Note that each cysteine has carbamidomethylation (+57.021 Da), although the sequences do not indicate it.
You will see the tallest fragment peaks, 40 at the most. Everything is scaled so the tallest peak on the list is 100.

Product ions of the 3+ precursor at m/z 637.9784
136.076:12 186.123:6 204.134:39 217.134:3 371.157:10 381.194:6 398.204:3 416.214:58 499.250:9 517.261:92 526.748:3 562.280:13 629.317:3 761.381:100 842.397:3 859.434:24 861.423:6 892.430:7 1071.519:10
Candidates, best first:
1. KTAGKDYQCVPFPGTDK: 90%
Precursor error: -3.3 ppm
Intensity explained: 60%
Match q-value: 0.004
Source protein: Mannose/glucose ABC transporter, glucose-binding periplasmic protein (gtsA, Q88P38)
Protein positions: 283-299
Species: Pseudomonas putida
Identified fragments: imm(Y) = 136.076, int GK = 186.123, int PGTD = 371.157, y7++ = 381.194, y5-H2O = 499.250, y5 = 517.261, b9++ = 526.748, y7 = 761.381, y16++ = 892.430

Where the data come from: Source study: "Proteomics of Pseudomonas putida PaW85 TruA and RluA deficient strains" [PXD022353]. This one is from Pseudomonas putida KT2440. Conditions of this sample: strain: PaW85 (KT2440 isogenic); material: whole cells; genotype: wild type; medium: M9 glucose + casamino acids; time: mid-log phase. The peptides result from digestion with trypsin. The peptides were measured on LTQ Orbitrap XL.